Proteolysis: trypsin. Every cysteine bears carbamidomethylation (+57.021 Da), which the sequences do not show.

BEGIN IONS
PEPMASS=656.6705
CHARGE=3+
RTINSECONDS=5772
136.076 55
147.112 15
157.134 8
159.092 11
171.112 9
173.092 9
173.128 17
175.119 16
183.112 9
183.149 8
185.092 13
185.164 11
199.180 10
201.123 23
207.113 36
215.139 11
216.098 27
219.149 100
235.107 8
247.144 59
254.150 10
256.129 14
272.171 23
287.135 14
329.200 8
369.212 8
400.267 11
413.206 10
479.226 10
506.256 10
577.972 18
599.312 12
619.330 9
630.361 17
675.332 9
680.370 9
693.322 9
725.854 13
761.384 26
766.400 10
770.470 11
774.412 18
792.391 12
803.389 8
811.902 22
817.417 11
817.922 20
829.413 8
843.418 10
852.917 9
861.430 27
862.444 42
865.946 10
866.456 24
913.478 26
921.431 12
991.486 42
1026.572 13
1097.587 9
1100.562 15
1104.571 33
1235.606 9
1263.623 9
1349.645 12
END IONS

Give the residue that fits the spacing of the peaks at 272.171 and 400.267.
A gap of 128.096 fits lysine (K), residue mass 128.095.

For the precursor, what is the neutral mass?
Neutral mass = 3 × (m/z − 1.00728) = 1966.990 Da.

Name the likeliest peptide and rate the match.
- FVVTATNMLETMTEKPR [99%]

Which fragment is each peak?
173.09 -> internal TA, 173.13 -> internal VT-CO, 175.12 -> y1, 183.11 -> internal VT-H2O, 201.12 -> internal VT, 216.10 -> internal TN, 219.15 -> a2, 247.14 -> b2, 272.17 -> y2, 287.14 -> internal ATN, 400.27 -> y3, 630.36 -> y5, 675.33 -> y11++, 725.85 -> y12++, 803.39 -> y14-NH3++, 811.90 -> y14++, 852.92 -> y15-NH3++, 861.43 -> y15++, 862.44 -> y7, 991.49 -> y8, 1104.57 -> y9, 1235.61 -> y10, 1349.65 -> y11

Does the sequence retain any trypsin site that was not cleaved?
None were missed.

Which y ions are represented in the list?
y1, y2, y3, y5, y7, y8, y9, y10, y11, y12, y14 and y15.